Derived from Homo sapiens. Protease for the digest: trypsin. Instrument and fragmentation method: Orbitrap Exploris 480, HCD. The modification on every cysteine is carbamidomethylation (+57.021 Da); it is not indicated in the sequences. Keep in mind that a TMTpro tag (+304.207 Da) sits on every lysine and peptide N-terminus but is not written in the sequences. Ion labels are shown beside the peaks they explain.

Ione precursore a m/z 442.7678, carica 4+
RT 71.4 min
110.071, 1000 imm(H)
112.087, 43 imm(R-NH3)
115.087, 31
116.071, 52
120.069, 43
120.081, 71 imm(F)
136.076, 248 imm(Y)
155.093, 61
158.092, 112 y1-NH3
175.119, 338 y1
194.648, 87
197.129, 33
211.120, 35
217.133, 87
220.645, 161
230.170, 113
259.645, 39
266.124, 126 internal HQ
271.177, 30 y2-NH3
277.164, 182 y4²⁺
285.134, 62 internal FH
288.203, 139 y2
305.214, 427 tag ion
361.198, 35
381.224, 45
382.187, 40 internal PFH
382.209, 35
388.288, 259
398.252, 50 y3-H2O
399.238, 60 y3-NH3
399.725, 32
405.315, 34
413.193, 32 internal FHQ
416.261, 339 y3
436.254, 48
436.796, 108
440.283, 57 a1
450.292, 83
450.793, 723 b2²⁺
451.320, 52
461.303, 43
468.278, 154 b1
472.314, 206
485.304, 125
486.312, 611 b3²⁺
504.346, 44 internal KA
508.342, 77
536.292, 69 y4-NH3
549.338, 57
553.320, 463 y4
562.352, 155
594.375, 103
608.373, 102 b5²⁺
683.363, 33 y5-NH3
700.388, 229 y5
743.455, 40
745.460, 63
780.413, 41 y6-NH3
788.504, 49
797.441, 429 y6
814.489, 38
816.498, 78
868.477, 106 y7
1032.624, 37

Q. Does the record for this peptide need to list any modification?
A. No, there is none to report.

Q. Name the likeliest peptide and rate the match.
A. YKAPFHQLR (confident)

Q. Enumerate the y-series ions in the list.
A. y1, y2, y3, y4, y5, y6 and y7.

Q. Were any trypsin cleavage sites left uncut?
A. Number missed: 1, directly after K2.

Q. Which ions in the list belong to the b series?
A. b1, b2, b3 and b5.